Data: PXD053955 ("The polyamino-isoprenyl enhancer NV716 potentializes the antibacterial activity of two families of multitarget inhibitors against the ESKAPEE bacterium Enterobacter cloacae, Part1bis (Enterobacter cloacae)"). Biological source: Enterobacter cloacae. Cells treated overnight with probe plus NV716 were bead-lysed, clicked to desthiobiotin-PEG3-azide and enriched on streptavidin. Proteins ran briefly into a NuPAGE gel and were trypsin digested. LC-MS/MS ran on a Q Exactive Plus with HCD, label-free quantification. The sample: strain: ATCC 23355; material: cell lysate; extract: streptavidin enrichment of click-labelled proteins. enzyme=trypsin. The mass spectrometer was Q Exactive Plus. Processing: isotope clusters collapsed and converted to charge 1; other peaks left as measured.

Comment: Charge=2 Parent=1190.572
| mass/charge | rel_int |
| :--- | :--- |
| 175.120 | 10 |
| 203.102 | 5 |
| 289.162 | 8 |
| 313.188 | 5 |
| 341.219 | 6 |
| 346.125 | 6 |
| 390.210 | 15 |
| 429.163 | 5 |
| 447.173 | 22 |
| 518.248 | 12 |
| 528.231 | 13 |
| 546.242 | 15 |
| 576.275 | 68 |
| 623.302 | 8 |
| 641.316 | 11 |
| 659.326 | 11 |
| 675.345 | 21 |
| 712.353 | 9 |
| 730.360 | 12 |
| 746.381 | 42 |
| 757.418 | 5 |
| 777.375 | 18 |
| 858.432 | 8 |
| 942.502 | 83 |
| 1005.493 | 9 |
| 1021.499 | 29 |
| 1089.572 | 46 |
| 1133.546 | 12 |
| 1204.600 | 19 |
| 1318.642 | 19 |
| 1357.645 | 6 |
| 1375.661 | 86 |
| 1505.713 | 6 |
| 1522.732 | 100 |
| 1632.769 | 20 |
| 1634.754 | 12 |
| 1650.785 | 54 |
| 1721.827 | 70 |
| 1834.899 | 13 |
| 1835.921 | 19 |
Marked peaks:
175.120: y1
289.162: y3
390.210: y4
576.275: y6
675.345: y7
746.381: y8
942.502: y10
1089.572: y11
1204.600: y12
1318.642: y13
1375.661: y14
1522.732: y15
1650.785: y16
1721.827: y17
1834.899: y18
203.102: b2
447.173: b4
546.242: b5
659.326: b6
730.360: b7
1005.493: b9
1357.645: y14-H2O
1505.713: y15-NH3
1632.769: y16-H2O
429.163: b4-H2O
528.231: b5-H2O
641.316: b6-H2O
712.353: b7-H2O
518.248: a5
313.188: internal LAQ
346.125: internal TED
Interpretation: TTEDVLAQFGNDFPVAVGETGGR
How sure: 90%
Other contenders: STEEVLAQFGNDFPVAVGETGGR (10%)
Mods: none; Formula: C103H158N28O37; Monoisotopic mass: 2379.1343 Da; Share of listed intensity explained: 88%; Bond coverage: 17 of 22; Protein match: Threonylcarbamoyl-AMP synthase (tsaC, A0A7H8UDK6); Location: 150-172; Measured neutral mass: 2379.129 Da; Order not shown by the fragments: E3-D4, P14-V15, G18-E19